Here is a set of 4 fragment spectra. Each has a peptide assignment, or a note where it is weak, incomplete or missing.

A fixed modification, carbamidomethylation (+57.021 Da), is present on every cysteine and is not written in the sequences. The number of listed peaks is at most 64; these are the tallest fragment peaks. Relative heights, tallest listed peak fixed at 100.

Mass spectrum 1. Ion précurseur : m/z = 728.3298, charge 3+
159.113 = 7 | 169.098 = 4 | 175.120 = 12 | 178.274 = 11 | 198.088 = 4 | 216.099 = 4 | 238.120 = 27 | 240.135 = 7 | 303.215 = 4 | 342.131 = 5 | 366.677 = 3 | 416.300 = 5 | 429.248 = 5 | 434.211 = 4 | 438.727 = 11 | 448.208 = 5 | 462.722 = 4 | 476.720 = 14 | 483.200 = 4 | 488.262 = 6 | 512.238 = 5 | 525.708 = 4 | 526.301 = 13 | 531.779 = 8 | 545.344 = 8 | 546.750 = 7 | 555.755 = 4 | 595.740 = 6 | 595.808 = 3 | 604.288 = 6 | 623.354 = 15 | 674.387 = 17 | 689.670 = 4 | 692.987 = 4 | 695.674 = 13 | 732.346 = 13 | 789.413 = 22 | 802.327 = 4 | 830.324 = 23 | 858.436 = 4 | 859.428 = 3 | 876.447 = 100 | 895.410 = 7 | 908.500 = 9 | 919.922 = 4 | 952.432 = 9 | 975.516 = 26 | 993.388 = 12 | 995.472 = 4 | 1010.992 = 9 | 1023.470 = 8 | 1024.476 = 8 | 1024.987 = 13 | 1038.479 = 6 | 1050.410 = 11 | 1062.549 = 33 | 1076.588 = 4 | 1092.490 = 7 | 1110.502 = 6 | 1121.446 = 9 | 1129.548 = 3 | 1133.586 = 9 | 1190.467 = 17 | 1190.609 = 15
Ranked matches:
  SQRYS[Phospho]GAYGASVSDEELKR [90%]
  S[Phospho]QRYSGAYGASVSDEELKR [10%]
The peaks do not settle the modification site.
PTMs: phosphorylation on S5 | Mass error: -0.7 ppm | Bonds covered: 13 of 18
Matched peaks (best match):
159.113 = 7 [unassigned] | 169.098 = 4 [unassigned] | 175.120 = 12 [y1] | 178.274 = 11 [unassigned] | 198.088 = 4 [b2-H2O] | 216.099 = 4 [b2] | 238.120 = 27 [unassigned] | 240.135 = 7 [unassigned] | 303.215 = 4 [y2] | 342.131 = 5 [unassigned] | 366.677 = 3 [b7-H3PO4++] | 416.300 = 5 [y3] | 429.248 = 5 [unassigned] | 434.211 = 4 [unassigned] | 438.727 = 11 [y7++] | 448.208 = 5 [b8-H3PO4++] | 462.722 = 4 [unassigned] | 476.720 = 14 [b9-H3PO4++] | 483.200 = 4 [unassigned] | 488.262 = 6 [y8++] | 512.238 = 5 [b10-H3PO4++] | 525.708 = 4 [b9++] | 526.301 = 13 [unassigned] | 531.779 = 8 [y9++] | 545.344 = 8 [y4] | 546.750 = 7 [unassigned] | 555.755 = 4 [b11-H3PO4++] | 595.740 = 6 [b11-H2O++] | 595.808 = 3 [y11++] | 604.288 = 6 [b5-H3PO4] | 623.354 = 15 [unassigned] | 674.387 = 17 [y5] | 689.670 = 4 [unassigned] | 692.987 = 4 [unassigned] | 695.674 = 13 [parent-H3PO4+++] | 732.346 = 13 [b7-H3PO4] | 789.413 = 22 [y6] | 802.327 = 4 [a7] | 830.324 = 23 [b7] | 858.436 = 4 [y7-H2O] | 859.428 = 3 [y7-NH3] | 876.447 = 100 [y7] | 895.410 = 7 [b8-H3PO4] | 908.500 = 9 [unassigned] | 919.922 = 4 [unassigned] | 952.432 = 9 [b9-H3PO4] | 975.516 = 26 [y8] | 993.388 = 12 [b8] | 995.472 = 4 [unassigned] | 1010.992 = 9 [unassigned] | 1023.470 = 8 [b10-H3PO4] | 1024.476 = 8 [b10-H3PO4 isotope] | 1024.987 = 13 [unassigned] | 1038.479 = 6 [unassigned] | 1050.410 = 11 [b9] | 1062.549 = 33 [y9] | 1076.588 = 4 [unassigned] | 1092.490 = 7 [unassigned] | 1110.502 = 6 [b11-H3PO4] | 1121.446 = 9 [b10] | 1129.548 = 3 [unassigned] | 1133.586 = 9 [y10] | 1190.467 = 17 [b11-H2O] | 1190.609 = 15 [y11]

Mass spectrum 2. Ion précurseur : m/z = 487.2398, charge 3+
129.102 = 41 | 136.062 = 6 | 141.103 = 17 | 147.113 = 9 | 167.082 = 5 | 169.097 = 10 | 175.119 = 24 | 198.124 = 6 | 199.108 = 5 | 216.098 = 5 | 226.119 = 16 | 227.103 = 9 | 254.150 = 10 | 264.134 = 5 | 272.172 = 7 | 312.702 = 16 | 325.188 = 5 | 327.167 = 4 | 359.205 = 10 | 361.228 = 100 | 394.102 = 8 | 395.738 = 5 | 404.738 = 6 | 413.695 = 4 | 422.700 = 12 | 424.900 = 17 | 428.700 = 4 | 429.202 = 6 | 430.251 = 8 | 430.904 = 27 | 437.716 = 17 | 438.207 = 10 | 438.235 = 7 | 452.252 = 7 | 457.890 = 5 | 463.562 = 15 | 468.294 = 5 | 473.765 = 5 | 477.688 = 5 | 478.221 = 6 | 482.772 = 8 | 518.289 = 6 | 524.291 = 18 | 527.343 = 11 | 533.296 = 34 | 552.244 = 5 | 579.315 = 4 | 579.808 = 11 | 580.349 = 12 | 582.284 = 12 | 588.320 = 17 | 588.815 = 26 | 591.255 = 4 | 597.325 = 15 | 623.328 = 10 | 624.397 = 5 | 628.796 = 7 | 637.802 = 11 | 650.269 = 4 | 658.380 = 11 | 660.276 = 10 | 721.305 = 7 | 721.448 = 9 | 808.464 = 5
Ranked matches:
  APQTSSS[Phospho]PPPVRR [60%]
  APQTS[Phospho]SSPPPVRR [20%]
  APQTSS[Phospho]SPPPVRR [15%]
The peaks do not settle the modification site.
Matched peaks (best match):
129.102 = 41 [unassigned] | 136.062 = 6 [unassigned] | 141.103 = 17 [a2] | 147.113 = 9 [unassigned] | 167.082 = 5 [unassigned] | 169.097 = 10 [b2] | 175.119 = 24 [y1] | 198.124 = 6 [unassigned] | 199.108 = 5 [unassigned] | 216.098 = 5 [unassigned] | 226.119 = 16 [unassigned] | 227.103 = 9 [unassigned] | 254.150 = 10 [unassigned] | 264.134 = 5 [unassigned] | 272.172 = 7 [unassigned] | 312.702 = 16 [y5++] | 325.188 = 5 [unassigned] | 327.167 = 4 [internal PQT] | 359.205 = 10 [unassigned] | 361.228 = 100 [y6++] | 394.102 = 8 [unassigned] | 395.738 = 5 [y7-H3PO4++] | 404.738 = 6 [unassigned] | 413.695 = 4 [unassigned] | 422.700 = 12 [unassigned] | 424.900 = 17 [unassigned] | 428.700 = 4 [unassigned] | 429.202 = 6 [unassigned] | 430.251 = 8 [unassigned] | 430.904 = 27 [unassigned] | 437.716 = 17 [unassigned] | 438.207 = 10 [unassigned] | 438.235 = 7 [unassigned] | 452.252 = 7 [unassigned] | 457.890 = 5 [unassigned] | 463.562 = 15 [y12+++] | 468.294 = 5 [unassigned] | 473.765 = 5 [unassigned] | 477.688 = 5 [unassigned] | 478.221 = 6 [unassigned] | 482.772 = 8 [y9-H3PO4++] | 518.289 = 6 [unassigned] | 524.291 = 18 [unassigned] | 527.343 = 11 [y4] | 533.296 = 34 [y10-H3PO4++] | 552.244 = 5 [unassigned] | 579.315 = 4 [unassigned] | 579.808 = 11 [unassigned] | 580.349 = 12 [unassigned] | 582.284 = 12 [y10++] | 588.320 = 17 [unassigned] | 588.815 = 26 [unassigned] | 591.255 = 4 [unassigned] | 597.325 = 15 [y11-H3PO4++] | 623.328 = 10 [unassigned] | 624.397 = 5 [y5] | 628.796 = 7 [unassigned] | 637.802 = 11 [y11-NH3++] | 650.269 = 4 [unassigned] | 658.380 = 11 [unassigned] | 660.276 = 10 [unassigned] | 721.305 = 7 [unassigned] | 721.448 = 9 [y6] | 808.464 = 5 [unassigned]

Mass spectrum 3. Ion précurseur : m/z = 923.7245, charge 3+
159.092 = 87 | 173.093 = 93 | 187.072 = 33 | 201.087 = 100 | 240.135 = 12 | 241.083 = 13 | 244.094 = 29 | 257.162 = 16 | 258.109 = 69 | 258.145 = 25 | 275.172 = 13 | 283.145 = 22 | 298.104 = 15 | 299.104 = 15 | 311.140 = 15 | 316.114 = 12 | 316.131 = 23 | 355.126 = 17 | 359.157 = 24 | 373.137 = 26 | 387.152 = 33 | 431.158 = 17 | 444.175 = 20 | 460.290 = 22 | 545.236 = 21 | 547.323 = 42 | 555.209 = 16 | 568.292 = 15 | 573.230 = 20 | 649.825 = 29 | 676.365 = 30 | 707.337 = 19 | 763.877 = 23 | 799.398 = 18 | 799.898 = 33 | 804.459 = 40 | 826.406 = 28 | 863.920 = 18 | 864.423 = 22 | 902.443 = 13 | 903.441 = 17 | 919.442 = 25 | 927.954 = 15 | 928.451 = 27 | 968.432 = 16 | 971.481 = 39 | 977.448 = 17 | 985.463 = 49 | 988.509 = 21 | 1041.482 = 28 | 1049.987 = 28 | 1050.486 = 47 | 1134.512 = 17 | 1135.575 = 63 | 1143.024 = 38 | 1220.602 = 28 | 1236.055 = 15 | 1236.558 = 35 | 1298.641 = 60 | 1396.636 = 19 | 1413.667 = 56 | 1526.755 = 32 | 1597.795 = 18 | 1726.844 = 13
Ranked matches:
  AEGEWEDQEALDYFS[Phospho]DKESGKQK [99%]
PTMs: phosphorylation on S15 | Mass error: +0.9 ppm | Bonds covered: 9 of 22
Matched peaks:
159.092 = 87 [Imm-W] | 173.093 = 93 [a2] | 187.072 = 33 [internal EG] | 201.087 = 100 [b2] | 240.135 = 12 [unassigned] | 241.083 = 13 [unassigned] | 244.094 = 29 [internal DQ] | 257.162 = 16 [y2-H2O] | 258.109 = 69 [b3] | 258.145 = 25 [y2-NH3] | 275.172 = 13 [y2] | 283.145 = 22 [internal YF-CO] | 298.104 = 15 [internal EGE-H2O] | 299.104 = 15 [unassigned] | 311.140 = 15 [internal YF] | 316.114 = 12 [internal EGE] | 316.131 = 23 [internal EW] | 355.126 = 17 [internal EDQ-H2O] | 359.157 = 24 [a4] | 373.137 = 26 [internal EDQ] | 387.152 = 33 [b4] | 431.158 = 17 [internal WED] | 444.175 = 20 [internal DQEA] | 460.290 = 22 [y4] | 545.236 = 21 [a5] | 547.323 = 42 [y5] | 555.209 = 16 [unassigned] | 568.292 = 15 [y10-H3PO4++] | 573.230 = 20 [b5] | 649.825 = 29 [y11-H3PO4++] | 676.365 = 30 [y6] | 707.337 = 19 [y12-H3PO4++] | 763.877 = 23 [y13-H3PO4++] | 799.398 = 18 [y14-H3PO4++] | 799.898 = 33 [y14-H3PO4++ isotope] | 804.459 = 40 [y7] | 826.406 = 28 [unassigned] | 863.920 = 18 [y15-H3PO4++] | 864.423 = 22 [y15-H3PO4++ isotope] | 902.443 = 13 [unassigned] | 903.441 = 17 [unassigned] | 919.442 = 25 [unassigned] | 927.954 = 15 [y16-H3PO4++] | 928.451 = 27 [y16-H3PO4++ isotope] | 968.432 = 16 [y16-NH3++] | 971.481 = 39 [unassigned] | 977.448 = 17 [unassigned] | 985.463 = 49 [y17-H3PO4++] | 988.509 = 21 [y9-H3PO4] | 1041.482 = 28 [unassigned] | 1049.987 = 28 [y18-H3PO4++] | 1050.486 = 47 [y18-H3PO4++ isotope] | 1134.512 = 17 [unassigned] | 1135.575 = 63 [y10-H3PO4] | 1143.024 = 38 [y19-H3PO4++] | 1220.602 = 28 [unassigned] | 1236.055 = 15 [y21-H3PO4++] | 1236.558 = 35 [y21-H3PO4++ isotope] | 1298.641 = 60 [y11-H3PO4] | 1396.636 = 19 [unassigned] | 1413.667 = 56 [y12-H3PO4] | 1526.755 = 32 [y13-H3PO4] | 1597.795 = 18 [y14-H3PO4] | 1726.844 = 13 [y15-H3PO4]

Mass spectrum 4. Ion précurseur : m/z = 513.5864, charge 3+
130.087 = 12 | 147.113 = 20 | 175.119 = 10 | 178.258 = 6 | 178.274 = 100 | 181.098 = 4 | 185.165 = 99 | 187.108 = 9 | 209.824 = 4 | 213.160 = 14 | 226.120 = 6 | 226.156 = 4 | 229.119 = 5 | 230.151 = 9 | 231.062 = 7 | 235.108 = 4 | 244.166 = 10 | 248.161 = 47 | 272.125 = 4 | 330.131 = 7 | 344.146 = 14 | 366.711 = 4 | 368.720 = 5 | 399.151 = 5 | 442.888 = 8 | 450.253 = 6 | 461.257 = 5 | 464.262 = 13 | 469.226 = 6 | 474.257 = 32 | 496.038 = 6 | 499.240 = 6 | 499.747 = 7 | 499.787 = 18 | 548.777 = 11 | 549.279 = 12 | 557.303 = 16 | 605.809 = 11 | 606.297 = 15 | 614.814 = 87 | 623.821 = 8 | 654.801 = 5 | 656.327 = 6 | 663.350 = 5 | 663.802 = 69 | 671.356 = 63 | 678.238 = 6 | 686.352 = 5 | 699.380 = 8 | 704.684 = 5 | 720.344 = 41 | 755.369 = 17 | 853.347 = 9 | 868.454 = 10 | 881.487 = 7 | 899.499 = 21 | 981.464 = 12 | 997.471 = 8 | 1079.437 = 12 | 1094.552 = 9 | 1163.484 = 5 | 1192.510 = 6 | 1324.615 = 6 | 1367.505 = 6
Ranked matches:
  VLDDVSIRS[Phospho]PETK [90%]
  VLDDVS[Phospho]IRSPETK [5%]
The peaks do not settle the modification site.
PTMs: phosphorylation on S9 | Mass error: -1.0 ppm | Bonds covered: 7 of 12
Matched peaks (best match):
130.087 = 12 [y1-NH3] | 147.113 = 20 [y1] | 175.119 = 10 [unassigned] | 178.258 = 6 [unassigned] | 178.274 = 100 [unassigned] | 181.098 = 4 [unassigned] | 185.165 = 99 [a2] | 187.108 = 9 [internal VS] | 209.824 = 4 [unassigned] | 213.160 = 14 [b2] | 226.120 = 6 [unassigned] | 226.156 = 4 [unassigned] | 229.119 = 5 [y4-NH3++] | 230.151 = 9 [y2-H2O] | 231.062 = 7 [internal DD] | 235.108 = 4 [unassigned] | 244.166 = 10 [unassigned] | 248.161 = 47 [y2] | 272.125 = 4 [unassigned] | 330.131 = 7 [internal DDV] | 344.146 = 14 [internal LDD] | 366.711 = 4 [unassigned] | 368.720 = 5 [unassigned] | 399.151 = 5 [unassigned] | 442.888 = 8 [unassigned] | 450.253 = 6 [y8-H3PO4++] | 461.257 = 5 [unassigned] | 464.262 = 13 [unassigned] | 469.226 = 6 [unassigned] | 474.257 = 32 [y4] | 496.038 = 6 [unassigned] | 499.240 = 6 [y8++] | 499.747 = 7 [y8++ isotope] | 499.787 = 18 [y9-H3PO4++] | 548.777 = 11 [y9++] | 549.279 = 12 [y9++ isotope] | 557.303 = 16 [y10-H3PO4++] | 605.809 = 11 [unassigned] | 606.297 = 15 [unassigned] | 614.814 = 87 [y11-H3PO4++] | 623.821 = 8 [unassigned] | 654.801 = 5 [y11-H2O++] | 656.327 = 6 [unassigned] | 663.350 = 5 [unassigned] | 663.802 = 69 [y11++] | 671.356 = 63 [y12-H3PO4++] | 678.238 = 6 [unassigned] | 686.352 = 5 [unassigned] | 699.380 = 8 [y6-H3PO4] | 704.684 = 5 [unassigned] | 720.344 = 41 [y12++] | 755.369 = 17 [unassigned] | 853.347 = 9 [unassigned] | 868.454 = 10 [unassigned] | 881.487 = 7 [unassigned] | 899.499 = 21 [y8-H3PO4] | 981.464 = 12 [unassigned] | 997.471 = 8 [y8] | 1079.437 = 12 [unassigned] | 1094.552 = 9 [unassigned] | 1163.484 = 5 [unassigned] | 1192.510 = 6 [unassigned] | 1324.615 = 6 [unassigned] | 1367.505 = 6 [unassigned]

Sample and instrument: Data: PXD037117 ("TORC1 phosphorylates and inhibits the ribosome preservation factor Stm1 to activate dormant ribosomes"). The study covers Saccharomyces cerevisiae and Homo sapiens. Spectra were acquired on Orbitrap Fusion Lumos.